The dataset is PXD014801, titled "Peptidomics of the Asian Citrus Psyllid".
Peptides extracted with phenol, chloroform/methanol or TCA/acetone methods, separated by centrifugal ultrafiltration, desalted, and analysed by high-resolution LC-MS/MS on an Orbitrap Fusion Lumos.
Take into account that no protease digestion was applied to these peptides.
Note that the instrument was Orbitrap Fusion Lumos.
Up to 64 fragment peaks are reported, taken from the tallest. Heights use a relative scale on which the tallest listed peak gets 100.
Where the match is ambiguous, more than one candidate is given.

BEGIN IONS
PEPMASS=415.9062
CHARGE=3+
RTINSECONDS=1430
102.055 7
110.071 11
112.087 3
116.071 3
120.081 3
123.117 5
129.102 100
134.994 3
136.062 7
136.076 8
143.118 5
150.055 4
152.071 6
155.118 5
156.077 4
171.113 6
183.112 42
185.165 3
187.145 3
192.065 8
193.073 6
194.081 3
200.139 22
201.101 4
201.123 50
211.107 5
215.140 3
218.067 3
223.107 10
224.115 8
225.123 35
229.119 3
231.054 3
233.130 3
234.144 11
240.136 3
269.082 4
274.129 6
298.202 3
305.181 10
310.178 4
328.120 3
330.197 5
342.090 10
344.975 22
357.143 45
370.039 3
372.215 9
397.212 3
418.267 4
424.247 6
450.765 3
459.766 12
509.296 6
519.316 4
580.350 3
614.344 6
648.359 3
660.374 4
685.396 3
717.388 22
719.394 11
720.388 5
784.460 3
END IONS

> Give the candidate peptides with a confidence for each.
EVVAKAETLAKS
Conf.: almost certain, 99%

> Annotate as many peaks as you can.
102.055 = a1; 201.123 = a2; 211.107 = b2-H2O; 229.119 = b2; 234.144 = y2; 305.181 = y3; 310.178 = b3-H2O; 418.267 = y4; 424.247 = y8++; 450.765 = y9-H2O++; 459.766 = y9++; 509.296 = y10++; 519.316 = y5; 580.350 = b6-H2O; 648.359 = y6; 719.394 = y7

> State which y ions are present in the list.
y2, y3, y4, y5, y6, y7, y8, y9 and y10.

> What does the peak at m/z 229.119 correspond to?
m/z 229.119: b2, the first 2 residues (EV), charge 1+.

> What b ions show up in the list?
b2.